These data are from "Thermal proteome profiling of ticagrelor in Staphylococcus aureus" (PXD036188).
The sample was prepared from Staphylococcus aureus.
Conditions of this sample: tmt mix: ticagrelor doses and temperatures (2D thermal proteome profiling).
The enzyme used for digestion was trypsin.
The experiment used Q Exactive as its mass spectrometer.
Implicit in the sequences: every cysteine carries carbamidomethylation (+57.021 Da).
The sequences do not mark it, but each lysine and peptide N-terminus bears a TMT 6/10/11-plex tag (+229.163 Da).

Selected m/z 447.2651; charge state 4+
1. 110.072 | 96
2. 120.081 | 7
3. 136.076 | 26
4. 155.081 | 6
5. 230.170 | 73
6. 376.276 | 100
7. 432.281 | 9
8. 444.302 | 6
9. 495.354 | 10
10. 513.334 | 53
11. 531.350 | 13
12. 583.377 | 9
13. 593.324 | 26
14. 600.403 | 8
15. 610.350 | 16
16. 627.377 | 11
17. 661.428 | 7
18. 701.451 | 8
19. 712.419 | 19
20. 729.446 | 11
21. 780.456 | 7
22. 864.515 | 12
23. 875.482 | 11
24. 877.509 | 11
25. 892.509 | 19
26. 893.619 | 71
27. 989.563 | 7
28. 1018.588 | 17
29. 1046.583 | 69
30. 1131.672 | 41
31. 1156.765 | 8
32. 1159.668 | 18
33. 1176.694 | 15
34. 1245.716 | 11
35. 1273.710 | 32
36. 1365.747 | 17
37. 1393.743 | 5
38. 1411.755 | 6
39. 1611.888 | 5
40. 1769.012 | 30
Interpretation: TLREYPGLNHK
Certainty: 99%
Mods: only the fixed ones; Formula: C75[13C]8H134N20[15N]2O21; Theoretical neutral mass: 1785.0303 Da; Precursor error: +0.6 ppm; Neutral mass: 1785.031 Da; Order not shown by the fragments: T1-L2
What each peak is:
| m/z | ion |
|---|---|
| 110.072 | immonium H |
| 136.076 | immonium Y |
| 155.081 | internal PG |
| 230.170 | tag ion |
| 376.276 | y(1) |
| 444.302 | b(2) |
| 513.334 | y(2) |
| 583.377 | b(3)-NH3 |
| 600.403 | b(3) |
| 610.350 | y(3)-NH3 |
| 627.377 | y(3) |
| 701.451 | a(4) |
| 712.419 | b(4)-NH3 |
| 729.446 | b(4) |
| 780.456 | y(5)-NH3 |
| 864.515 | a(5) |
| 875.482 | b(5)-NH3 |
| 877.509 | y(6)-NH3 |
| 892.509 | b(5) |
| 989.563 | b(6) |
| 1018.588 | a(7) |
| 1046.583 | b(7) |
| 1131.672 | a(8) |
| 1159.668 | b(8) |
| 1245.716 | a(9) |
| 1273.710 | b(9) |
| 1393.743 | b(10)-NH3 |